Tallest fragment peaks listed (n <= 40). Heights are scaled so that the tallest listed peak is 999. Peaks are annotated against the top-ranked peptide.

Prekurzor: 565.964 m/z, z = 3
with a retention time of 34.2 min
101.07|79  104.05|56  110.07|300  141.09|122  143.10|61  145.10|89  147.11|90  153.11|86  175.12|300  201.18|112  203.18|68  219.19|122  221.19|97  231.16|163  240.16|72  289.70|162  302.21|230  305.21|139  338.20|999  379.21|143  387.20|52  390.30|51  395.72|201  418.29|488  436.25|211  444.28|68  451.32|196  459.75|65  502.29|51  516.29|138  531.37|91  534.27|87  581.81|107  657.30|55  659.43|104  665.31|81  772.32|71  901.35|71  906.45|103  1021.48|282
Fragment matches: 338.20 is b3++ | 175.12 is y1 | 1021.48 is y8 | 395.72 is b4++ | 231.16 is b1++ | 516.29 is b6++ | 581.81 is b7++ | 906.45 is y7 | 534.27 is y4 | 665.31 is y5 | 101.07 is Imm-Q | 459.75 is b5++ | 104.05 is Imm-M
Proposed peptide: [+304.2054]-RVN[+0.9840]DQLMMVER
Certainty: almost certain, 99%
Mods: an iTRAQ 8-plex tag on the N-terminus and deamidation on N3
Elemental formula: C63[13C]7H122N21[15N]O22S2
Matched intensity: 44%
Backbone bonds with an ion: 7 of 10
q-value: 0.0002
Order not fixed by the main ion series: V2-N3, M8-E10

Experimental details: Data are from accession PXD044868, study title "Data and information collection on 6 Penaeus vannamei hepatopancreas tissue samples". This one is from Penaeus vannamei. Experimental condition: material: hepatopancreas; treatment: white spot syndrome virus infection; time: 12 h post infection. The enzyme used for digestion was trypsin. Acquisition instrument: Q Exactive HF.